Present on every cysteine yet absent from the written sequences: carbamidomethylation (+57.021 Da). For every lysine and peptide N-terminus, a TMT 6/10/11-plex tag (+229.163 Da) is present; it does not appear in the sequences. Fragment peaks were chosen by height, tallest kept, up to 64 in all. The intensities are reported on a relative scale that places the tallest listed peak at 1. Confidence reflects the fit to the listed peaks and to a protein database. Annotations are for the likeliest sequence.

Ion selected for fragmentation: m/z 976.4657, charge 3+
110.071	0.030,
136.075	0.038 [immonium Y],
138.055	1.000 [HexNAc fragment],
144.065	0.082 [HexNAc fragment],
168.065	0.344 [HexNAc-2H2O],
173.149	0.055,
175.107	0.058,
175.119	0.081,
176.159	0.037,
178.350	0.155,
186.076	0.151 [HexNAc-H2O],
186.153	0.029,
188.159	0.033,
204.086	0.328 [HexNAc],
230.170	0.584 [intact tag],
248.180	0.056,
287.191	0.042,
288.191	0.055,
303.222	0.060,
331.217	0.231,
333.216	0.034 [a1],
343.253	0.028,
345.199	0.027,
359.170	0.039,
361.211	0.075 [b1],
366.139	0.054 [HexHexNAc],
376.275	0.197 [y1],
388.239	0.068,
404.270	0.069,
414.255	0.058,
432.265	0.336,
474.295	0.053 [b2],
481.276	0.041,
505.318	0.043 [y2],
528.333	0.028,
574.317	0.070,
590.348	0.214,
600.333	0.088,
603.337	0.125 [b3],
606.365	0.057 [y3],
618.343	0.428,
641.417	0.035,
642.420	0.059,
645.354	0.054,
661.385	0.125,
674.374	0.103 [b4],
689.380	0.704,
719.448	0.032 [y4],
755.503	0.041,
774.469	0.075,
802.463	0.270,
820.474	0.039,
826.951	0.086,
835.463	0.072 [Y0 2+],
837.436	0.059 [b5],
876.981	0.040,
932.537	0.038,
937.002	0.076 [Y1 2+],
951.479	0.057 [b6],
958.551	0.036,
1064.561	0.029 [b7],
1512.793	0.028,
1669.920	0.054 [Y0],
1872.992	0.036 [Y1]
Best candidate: MLEAYN(HexNAc3Hex4)LTEK - fairly confident, 90%
PTMs: an N-glycan of composition HexNAc3Hex4 on N6; Chemical formula: C117[13C]8H205N17[15N]2O57S; Share of listed intensity explained: 48%; Backbone bonds with an ion: 9 of 9; Measured neutral mass: 2926.375 Da; Order taken from the database: none

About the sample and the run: The study covers Homo sapiens and Mus musculus. Recorded for this sample: material: patient-derived xenograft tumor; clinical group: ER-positive breast cancer; fraction: 04. Proteolytic enzyme: trypsin. Instrument: LTQ Orbitrap; fragmentation: HCD.